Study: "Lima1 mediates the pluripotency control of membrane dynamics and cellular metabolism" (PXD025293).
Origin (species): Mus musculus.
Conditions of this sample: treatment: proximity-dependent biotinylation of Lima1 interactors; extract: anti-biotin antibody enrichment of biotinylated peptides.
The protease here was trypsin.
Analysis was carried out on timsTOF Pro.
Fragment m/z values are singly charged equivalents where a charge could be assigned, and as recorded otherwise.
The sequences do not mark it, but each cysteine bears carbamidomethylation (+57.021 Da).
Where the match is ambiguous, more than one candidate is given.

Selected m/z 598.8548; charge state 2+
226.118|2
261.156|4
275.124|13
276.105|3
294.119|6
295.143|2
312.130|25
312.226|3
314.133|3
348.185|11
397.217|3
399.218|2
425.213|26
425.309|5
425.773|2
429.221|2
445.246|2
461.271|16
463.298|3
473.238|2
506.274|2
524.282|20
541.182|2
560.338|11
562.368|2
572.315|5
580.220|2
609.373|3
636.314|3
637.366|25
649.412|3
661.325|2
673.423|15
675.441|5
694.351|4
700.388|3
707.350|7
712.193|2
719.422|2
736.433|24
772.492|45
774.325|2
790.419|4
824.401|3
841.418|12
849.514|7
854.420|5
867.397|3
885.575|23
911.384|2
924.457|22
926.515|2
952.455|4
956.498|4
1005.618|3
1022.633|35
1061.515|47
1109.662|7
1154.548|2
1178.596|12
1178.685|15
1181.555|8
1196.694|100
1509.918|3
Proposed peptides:
1. SSHIVLVISNK - 99%
Mods: none; Molecular formula: C53H93N15O16; Calculated mass: 1195.6925 Da; Precursor error: +2.2 ppm; Explained intensity: 65%; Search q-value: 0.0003; Peptide ends: one end was not made by the enzyme; Residues the ladder does not order: N10-K11
Fragment assignments: precursor = 1196.694 | y7 = 772.492 | y9 = 1022.633 | b4 = 425.213 | b3 = 312.130 | b6 = 637.366 | b7 = 736.433 | y8 = 885.575 | b5 = 524.282 | y4 = 461.271 | y6 = 673.423 | y5 = 560.338 | y3 = 348.185 | y10 = 1109.662 | b8 = 849.514 | b3-H2O = 294.119 | internal IVLV = 425.309 | y2 = 261.156 | a6 = 609.373 | a4 = 397.217 | internal HIVL = 463.298 | internal VLV = 312.226 | b5-H2O = 506.274